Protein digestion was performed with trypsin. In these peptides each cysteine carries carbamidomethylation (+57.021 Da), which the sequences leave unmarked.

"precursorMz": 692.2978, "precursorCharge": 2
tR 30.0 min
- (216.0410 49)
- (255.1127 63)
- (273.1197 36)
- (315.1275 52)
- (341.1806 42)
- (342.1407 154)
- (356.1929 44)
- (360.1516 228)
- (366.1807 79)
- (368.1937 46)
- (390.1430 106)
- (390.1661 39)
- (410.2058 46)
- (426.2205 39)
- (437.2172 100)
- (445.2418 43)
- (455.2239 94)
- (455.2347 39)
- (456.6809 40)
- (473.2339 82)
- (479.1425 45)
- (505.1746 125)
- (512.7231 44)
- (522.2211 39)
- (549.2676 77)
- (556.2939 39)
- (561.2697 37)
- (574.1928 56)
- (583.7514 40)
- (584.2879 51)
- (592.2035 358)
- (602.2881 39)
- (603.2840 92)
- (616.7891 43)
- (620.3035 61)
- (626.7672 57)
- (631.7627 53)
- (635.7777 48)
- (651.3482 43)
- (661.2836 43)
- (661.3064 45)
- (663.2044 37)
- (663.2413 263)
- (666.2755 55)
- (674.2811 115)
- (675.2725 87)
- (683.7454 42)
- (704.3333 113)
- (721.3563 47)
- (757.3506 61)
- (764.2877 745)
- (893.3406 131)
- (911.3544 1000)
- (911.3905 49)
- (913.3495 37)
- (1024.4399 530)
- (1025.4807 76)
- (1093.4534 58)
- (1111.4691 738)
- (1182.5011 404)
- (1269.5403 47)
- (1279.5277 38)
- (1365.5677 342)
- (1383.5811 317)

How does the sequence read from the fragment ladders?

The precursor is at m/z 692.2978, its charge is 2+, and its neutral mass is 1382.581 Da.

y ions read from the C-terminal end; the starting point is water plus a proton (19.018):
y? 390.1430: +371.1252 = an unresolved gap
y? 505.1746: +115.0316 = D
y? 592.2035: +87.0289 = S
y? 663.2413: +71.0378 = A
y? 764.2877: +101.0464 = T
y? 911.3544: +147.0667 = F
y? 1024.4399: +113.0855 = L/I
y? 1111.4691: +87.0292 = S
y? 1182.5011: +71.0320 = A
y? 1269.5403: +87.0392 = S
Spacing between the final y ion and MH+: 114.05 = N

The b-ion series, read from the N-terminus, with a start of 1.007 (one proton):
b? 273.1197: +272.1124 = an unresolved gap
b? 360.1516: +87.0319 = S
b? 473.2339: +113.0823 = L/I
b? 620.3035: +147.0696 = F
b? 721.3563: +101.0528 = T

From these steps alone: NSASLFTASD[gap 371.1252]. I and L are not distinguished.

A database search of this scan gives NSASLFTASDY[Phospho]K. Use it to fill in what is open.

371.1252: Y[Phospho]K, 371.125 by calculation
Calculated mass 1382.576 Da; observed 1382.581 Da.

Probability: 0.99
Peak labels: immonium Y(ph) at 216.04 | b3+ at 273.12 | b4-H2O+ at 342.14 | b4+ at 360.15 | y2+ at 390.14 | a5+ at 445.24 | b5-H2O+ at 455.22 | b5+ at 473.23 | y3+ at 505.17 | y8++ at 512.72 | y4-H2O+ at 574.19 | y4+ at 592.20 | b6-H2O+ at 602.29 | b6-NH3+ at 603.28 | b6+ at 620.30 | y11-NH3++ at 626.77 | y5+ at 663.24 | b7+ at 721.36 | y6+ at 764.29 | y7-H2O+ at 893.34 | y7+ at 911.35 | y8+ at 1024.44 | y9-H2O+ at 1093.45 | y9+ at 1111.47 | y10+ at 1182.50 | y11+ at 1269.54 | p+ at 1383.58